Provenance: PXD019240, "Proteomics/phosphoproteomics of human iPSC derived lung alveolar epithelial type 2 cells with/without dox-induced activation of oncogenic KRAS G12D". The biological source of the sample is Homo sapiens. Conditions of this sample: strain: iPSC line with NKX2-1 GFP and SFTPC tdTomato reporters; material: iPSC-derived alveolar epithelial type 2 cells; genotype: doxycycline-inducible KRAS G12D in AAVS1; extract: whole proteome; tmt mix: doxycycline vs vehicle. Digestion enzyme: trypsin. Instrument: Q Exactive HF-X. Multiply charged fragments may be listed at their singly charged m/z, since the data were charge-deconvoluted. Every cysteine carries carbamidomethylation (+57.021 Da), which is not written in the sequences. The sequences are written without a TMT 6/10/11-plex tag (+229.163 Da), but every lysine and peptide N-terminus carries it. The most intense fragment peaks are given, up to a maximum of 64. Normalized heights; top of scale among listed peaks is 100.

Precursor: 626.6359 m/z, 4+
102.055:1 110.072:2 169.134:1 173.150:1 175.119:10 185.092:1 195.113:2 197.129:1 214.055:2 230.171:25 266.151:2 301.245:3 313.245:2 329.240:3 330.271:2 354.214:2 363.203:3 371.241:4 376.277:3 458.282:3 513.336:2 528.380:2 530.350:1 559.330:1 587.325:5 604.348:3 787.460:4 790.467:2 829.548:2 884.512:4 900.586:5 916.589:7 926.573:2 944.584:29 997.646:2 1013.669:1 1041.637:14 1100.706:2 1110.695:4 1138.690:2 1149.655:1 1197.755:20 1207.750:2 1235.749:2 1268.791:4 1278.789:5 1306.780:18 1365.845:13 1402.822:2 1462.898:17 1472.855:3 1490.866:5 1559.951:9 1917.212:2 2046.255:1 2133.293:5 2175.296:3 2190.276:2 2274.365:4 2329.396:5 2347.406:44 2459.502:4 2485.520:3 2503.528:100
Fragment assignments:
m/z 102.055: imm E
m/z 169.134: internal-PV-CO
m/z 175.119: y1+
m/z 185.092: internal-PS
m/z 195.113: internal-PP
m/z 197.129: internal-PV
m/z 230.171: cleaved tag
m/z 266.151: internal-PPA
m/z 301.245: a1+
m/z 329.240: b1+
m/z 354.214: y3-NH3+
m/z 363.203: internal-PPPA
m/z 371.241: y3+
m/z 458.282: b2+
m/z 530.350: internal-ATK
m/z 559.330: a3+
m/z 587.325: b3+
m/z 829.548: y5+
m/z 900.586: y6+
m/z 916.589: a4+
m/z 926.573: b4-H2O+
m/z 944.584: b4+
m/z 1013.669: y7+
m/z 1041.637: b5+
m/z 1100.706: y8+
m/z 1110.695: a6+
m/z 1138.690: b6+
m/z 1197.755: y9+
m/z 1207.750: a7+
m/z 1235.749: b7+
m/z 1268.791: y10+
m/z 1278.789: a8+
m/z 1306.780: b8+
m/z 1365.845: y11+
m/z 1462.898: y12+
m/z 1472.855: b10-H2O+
m/z 1490.866: b10+
m/z 1559.951: y13+
m/z 1917.212: y14+
m/z 2046.255: y15+
m/z 2133.293: b14+
m/z 2175.296: y16+
m/z 2329.396: b16+
m/z 2503.528: parent+
Best match: VEEKPPPAPSIATKPVR, probability 99%
Molecular formula: C106[13C]12H198N25[15N]3O30
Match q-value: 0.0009
Organism: Homo sapiens
Precursor neutral mass: 2502.514 Da
Order taken from the database: T13-K14, P15-V16